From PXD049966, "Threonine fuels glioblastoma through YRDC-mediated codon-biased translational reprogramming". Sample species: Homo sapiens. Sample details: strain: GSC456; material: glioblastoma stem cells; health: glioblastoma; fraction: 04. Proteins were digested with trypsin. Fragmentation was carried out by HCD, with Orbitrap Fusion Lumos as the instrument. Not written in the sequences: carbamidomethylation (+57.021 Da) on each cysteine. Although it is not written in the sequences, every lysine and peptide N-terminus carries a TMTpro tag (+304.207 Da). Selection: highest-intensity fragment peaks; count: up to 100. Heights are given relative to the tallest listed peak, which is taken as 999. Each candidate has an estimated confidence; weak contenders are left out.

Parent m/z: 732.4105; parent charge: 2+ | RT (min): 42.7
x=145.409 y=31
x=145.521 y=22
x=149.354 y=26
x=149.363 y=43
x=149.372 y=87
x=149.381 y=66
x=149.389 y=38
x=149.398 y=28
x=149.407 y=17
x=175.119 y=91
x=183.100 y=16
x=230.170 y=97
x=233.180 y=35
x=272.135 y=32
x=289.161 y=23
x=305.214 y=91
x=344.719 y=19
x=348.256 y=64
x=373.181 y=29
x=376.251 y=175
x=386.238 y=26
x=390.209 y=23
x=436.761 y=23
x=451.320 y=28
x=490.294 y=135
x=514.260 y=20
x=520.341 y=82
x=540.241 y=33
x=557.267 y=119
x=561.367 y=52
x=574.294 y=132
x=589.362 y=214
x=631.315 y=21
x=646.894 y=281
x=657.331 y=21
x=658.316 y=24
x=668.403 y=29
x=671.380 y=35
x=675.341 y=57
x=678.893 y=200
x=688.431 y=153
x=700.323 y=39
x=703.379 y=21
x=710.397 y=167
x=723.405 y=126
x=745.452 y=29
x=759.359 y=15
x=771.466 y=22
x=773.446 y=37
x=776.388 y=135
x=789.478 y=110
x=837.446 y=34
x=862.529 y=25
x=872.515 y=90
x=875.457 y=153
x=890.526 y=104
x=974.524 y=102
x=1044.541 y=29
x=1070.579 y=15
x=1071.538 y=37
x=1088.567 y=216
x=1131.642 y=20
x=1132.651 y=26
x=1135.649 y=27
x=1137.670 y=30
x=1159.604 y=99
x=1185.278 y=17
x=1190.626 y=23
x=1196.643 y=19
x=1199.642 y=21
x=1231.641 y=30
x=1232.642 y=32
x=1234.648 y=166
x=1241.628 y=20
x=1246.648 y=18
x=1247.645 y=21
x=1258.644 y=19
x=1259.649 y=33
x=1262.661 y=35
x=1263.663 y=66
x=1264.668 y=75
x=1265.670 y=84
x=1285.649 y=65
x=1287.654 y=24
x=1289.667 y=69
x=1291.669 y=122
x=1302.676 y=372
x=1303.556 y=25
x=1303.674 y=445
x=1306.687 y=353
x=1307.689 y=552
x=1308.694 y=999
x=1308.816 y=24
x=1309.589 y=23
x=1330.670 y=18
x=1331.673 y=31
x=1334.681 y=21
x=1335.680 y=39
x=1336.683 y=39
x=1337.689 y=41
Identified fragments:
m/z 1088.567: y(10)
m/z 589.362: b(3)
m/z 376.251: b(1)
m/z 688.431: b(4)
m/z 875.457: y(8)
m/z 490.294: b(2)
m/z 776.388: y(7)
m/z 574.294: y(5)
m/z 723.405: p-H2O²⁺
m/z 557.267: y(5)-NH3
m/z 789.478: b(5)
m/z 890.526: b(6)
m/z 974.524: y(9)
m/z 305.214: cleaved tag
m/z 175.119: y(1)
m/z 872.515: b(6)-H2O
m/z 348.256: a(1)
m/z 675.341: y(6)
m/z 561.367: a(3)
m/z 1071.538: y(10)-NH3
m/z 272.135: y(2)-NH3
m/z 373.181: y(3)-NH3
m/z 862.529: a(6)
m/z 658.316: y(6)-NH3
m/z 289.161: y(2)
m/z 390.209: y(3)
m/z 771.466: b(5)-H2O
m/z 657.331: y(6)-H2O
m/z 759.359: y(7)-NH3
Call: ANVVTTPSTNR
Chance of being right: 99%
PTMs: only the fixed ones; Monoisotopic mass: 1462.8064 Da; Precursor error: +0.0 ppm; Protein: Ankyrin repeat and KH domain-containing protein 1 (ANKHD1, Q8IWZ3); Protein positions: 1533-1543; Taxon: Homo sapiens; Neutral mass: 1462.806 Da; Residues the ladder does not order: P7-S8